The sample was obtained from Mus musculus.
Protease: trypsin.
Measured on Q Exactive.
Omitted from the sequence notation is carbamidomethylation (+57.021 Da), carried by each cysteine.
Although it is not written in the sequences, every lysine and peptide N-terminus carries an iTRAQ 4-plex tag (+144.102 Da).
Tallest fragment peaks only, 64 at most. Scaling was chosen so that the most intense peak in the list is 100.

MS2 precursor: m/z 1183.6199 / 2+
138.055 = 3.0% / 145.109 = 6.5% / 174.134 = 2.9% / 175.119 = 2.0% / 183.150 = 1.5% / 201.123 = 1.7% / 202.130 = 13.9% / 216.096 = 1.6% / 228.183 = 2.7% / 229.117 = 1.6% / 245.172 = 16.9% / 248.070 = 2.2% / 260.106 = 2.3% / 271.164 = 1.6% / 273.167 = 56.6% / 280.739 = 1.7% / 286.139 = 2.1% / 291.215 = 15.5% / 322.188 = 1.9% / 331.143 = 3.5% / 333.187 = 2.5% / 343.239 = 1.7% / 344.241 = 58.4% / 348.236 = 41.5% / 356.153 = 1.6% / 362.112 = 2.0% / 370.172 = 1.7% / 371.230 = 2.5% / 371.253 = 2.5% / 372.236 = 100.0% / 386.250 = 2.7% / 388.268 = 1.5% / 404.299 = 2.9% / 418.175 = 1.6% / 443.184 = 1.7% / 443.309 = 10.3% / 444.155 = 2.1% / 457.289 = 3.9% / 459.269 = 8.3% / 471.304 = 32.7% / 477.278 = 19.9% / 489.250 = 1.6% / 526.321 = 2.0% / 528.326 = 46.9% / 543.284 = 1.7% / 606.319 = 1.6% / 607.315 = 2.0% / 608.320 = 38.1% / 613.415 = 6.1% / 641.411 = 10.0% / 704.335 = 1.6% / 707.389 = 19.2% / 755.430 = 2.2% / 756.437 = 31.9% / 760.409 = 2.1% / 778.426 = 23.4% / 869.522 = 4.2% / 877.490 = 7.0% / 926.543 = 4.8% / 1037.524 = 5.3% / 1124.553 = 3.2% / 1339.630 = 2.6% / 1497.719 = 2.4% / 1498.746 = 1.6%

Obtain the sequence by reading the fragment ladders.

The 2+ precursor at m/z 1183.6199 corresponds to a neutral mass of 2365.225 Da.

y ladder as read from the C-terminus, with water plus a proton (19.018) as the base:
y1 291.215: +272.197 = K(+144.10)
y2 348.236: +57.021 = G
y3 477.278: +129.042 = E
y4 608.320: +131.042 = M
y5 707.389: +99.069 = V
y6 778.426: +71.037 = A
y7 877.490: +99.064 = V
y8 1037.524: +160.034 = C(+57.02)
y9 1124.553: +87.029 = S
y? 1497.719: +373.166 = a gap (residues unknown)
Final y -> MH+: 868.51 = a gap (residues unknown)

b series read N-terminus first; origin at a proton (1.007):
b1 202.130: +201.123 = G with the terminal +144.10
b2 273.167: +71.037 = A
b3 372.236: +99.069 = V
b4 471.304: +99.068 = V
b5 528.326: +57.022 = G
b6 641.411: +113.085 = L/I
b7 756.437: +115.026 = D
b8 869.522: +113.085 = L/I
b9 926.543: +57.021 = G

Given the precursor mass, the b ion at 926.543 and the y ion at 1124.553 break bonds that are 316.14 apart: a gap that may be C(+57.02) + R (this step gives no order)

These singly charged ions give only part of the sequence: GAVVGLDLG<316.14>SCVAVMEGK. Read L as L or I.

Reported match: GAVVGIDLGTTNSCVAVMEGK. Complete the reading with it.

Gap 316.14 -> TTN (316.138)
Total: 2365.223 Da calculated, 2365.225 Da from the precursor.

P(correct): 99%
Marked peaks: 291.22 y1; 348.24 y2; 477.28 y3; 608.32 y4; 707.39 y5; 778.43 y6; 877.49 y7; 1037.52 y8; 1124.55 y9; 1497.72 y13; 202.13 b1; 273.17 b2; 372.24 b3; 471.30 b4; 528.33 b5; 641.41 b6; 756.44 b7; 869.52 b8; 926.54 b9; 459.27 y3-H2O; 760.41 y6-H2O; 174.13 a1; 245.17 a2; 344.24 a3; 443.31 a4; 613.42 a6; 201.12 int. ID-CO; 216.10 int. TN; 229.12 int. ID; 248.07 int. SC; 260.11 int. CV; 286.14 int. GID; 331.14 int. CVA; 362.11 int. NSC; 418.18 int. SCVA; 145.11 cleaved tag